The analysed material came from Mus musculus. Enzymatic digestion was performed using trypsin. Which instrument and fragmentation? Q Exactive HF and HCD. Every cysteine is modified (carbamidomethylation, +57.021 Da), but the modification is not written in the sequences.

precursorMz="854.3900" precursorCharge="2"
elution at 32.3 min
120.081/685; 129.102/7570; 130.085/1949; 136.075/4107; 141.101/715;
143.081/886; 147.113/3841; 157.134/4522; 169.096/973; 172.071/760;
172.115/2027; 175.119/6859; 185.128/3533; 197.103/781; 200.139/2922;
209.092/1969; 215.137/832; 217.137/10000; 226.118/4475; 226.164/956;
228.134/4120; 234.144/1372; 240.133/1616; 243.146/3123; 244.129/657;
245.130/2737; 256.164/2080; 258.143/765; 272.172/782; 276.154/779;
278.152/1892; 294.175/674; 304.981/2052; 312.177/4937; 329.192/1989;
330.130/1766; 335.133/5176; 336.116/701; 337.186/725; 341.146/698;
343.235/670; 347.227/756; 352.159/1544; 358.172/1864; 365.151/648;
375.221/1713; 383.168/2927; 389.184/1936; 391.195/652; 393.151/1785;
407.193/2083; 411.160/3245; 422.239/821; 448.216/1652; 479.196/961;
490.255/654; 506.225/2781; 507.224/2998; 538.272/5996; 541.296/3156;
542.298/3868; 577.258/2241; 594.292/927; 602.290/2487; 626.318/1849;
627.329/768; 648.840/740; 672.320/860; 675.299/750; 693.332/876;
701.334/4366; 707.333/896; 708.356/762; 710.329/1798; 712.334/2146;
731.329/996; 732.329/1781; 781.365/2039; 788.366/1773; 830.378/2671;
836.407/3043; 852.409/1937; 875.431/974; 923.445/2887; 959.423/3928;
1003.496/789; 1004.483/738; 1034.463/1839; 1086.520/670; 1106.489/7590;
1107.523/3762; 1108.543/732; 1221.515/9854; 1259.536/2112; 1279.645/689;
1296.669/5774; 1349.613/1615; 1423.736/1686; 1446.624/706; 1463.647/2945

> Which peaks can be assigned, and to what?
175.119 (y1), 312.177 (y2), 538.272 (y4), 701.334 (y5), 830.378 (y6), 959.423 (y7), 1106.489 (y8), 1221.515 (y9), 1349.613 (y10), 1463.647 (y11), 732.329 (y11^2), 245.130 (b2), 602.290 (b5), 1446.624 (y11-NH3), 217.137 (a2), 358.172 (int(NKD)), 391.195 (int(KDF)), 120.081 (immonium F), 136.075 (immonium Y)

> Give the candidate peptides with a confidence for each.
MINKDFEEYPEHR (99%)

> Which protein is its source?
Exportin-1 (Xpo1, Q6P5F9), residues 833 to 845.